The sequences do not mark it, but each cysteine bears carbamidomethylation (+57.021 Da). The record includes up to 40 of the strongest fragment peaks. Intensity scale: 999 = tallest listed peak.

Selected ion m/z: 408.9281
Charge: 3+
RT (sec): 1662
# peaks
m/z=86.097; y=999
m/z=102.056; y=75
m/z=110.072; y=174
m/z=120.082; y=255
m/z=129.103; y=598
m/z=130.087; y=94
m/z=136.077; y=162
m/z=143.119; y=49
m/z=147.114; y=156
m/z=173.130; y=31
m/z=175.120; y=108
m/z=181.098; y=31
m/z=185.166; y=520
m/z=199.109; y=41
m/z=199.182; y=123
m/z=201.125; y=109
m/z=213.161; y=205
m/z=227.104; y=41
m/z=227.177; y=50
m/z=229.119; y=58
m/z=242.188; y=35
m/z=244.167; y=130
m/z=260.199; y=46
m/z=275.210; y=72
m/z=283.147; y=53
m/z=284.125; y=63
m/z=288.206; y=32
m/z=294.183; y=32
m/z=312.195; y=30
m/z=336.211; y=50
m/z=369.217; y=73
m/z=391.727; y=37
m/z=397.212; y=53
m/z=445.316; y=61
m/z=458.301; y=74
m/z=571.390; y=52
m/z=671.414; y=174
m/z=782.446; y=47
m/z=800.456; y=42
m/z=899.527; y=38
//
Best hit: VLIVEPEGIKK [0.99]
Modified residues: none | Calculated monoisotopic mass: 1223.7489 Da | Precursor mass error: +11.0 ppm | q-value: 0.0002 | Residues the ladder does not order: V1-L2, P6-E7, G8-I9
Matched peaks: 86.097 is imm(L/I) | 129.103 is y1-H2O | 185.166 is a2 | 213.161 is b2 | 671.414 is y6 | 147.114 is y1 | 199.182 is internal LI-CO | 201.125 is internal VE-CO | 130.087 is y1-NH3 | 102.056 is imm(E) | 275.210 is y2 | 284.125 is internal PEG | 445.316 is y4 | 229.119 is internal VE | 397.212 is internal PEGI | 336.211 is y6++ | 227.177 is internal LI | 782.446 is y7-H2O | 800.456 is y7 | 199.109 is internal EP-CO | 227.104 is internal EP | 899.527 is y8 | 391.727 is y7-H2O++ | 242.188 is internal IK

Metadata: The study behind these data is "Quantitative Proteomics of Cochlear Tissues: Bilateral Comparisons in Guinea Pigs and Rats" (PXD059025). Species in the dataset: Rattus norvegicus and Cavia porcellus. Sample details: run type: fraction series; material: cochlea (whole tissue); health: healthy; extract: SDS-PAGE in-gel trypsin digest; fraction: gel slice 2. Protein digestion was performed with trypsin. Measured on Q Exactive (HCD).